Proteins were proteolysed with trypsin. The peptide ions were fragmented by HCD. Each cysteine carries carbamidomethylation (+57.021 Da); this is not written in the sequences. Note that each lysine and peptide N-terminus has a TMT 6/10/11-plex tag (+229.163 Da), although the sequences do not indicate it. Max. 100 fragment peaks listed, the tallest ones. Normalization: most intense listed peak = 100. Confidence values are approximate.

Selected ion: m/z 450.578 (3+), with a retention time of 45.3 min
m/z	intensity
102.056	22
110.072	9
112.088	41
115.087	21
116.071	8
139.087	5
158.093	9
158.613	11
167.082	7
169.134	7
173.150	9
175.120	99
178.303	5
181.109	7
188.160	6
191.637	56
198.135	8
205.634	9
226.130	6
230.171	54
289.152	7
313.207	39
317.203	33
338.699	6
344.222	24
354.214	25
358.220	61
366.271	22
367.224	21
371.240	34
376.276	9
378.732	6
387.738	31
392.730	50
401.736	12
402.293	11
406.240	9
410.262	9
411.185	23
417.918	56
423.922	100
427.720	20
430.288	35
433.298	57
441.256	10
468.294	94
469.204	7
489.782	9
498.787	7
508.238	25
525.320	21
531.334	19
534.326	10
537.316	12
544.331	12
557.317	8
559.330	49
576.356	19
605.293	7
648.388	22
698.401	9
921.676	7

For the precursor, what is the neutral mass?
M = (m/z − 1.00728) × 3 = 1348.712 Da.

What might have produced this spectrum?
SLERS[Phospho]PPVR - 99%

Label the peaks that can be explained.
175.120  y1+
371.240  y3+
468.294  y4+
317.203  b1+
430.288  b2+
559.330  b3+
358.220  b4++
158.093  y1-NH3+
354.214  y3-NH3+
537.316  y5-H3PO4+
698.401  b4-NH3+
392.730  b5-H3PO4++
441.256  b6-H3PO4++
489.782  b7-H3PO4++
402.293  a2+
531.334  a3+
417.918  prec-H3PO4+++
102.056  immonium E
112.088  immonium R-NH3
230.171  cleaved tag

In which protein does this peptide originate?
AP-4 complex accessory subunit RUSC2 (Rusc2, Q80U22), residues 500 to 508.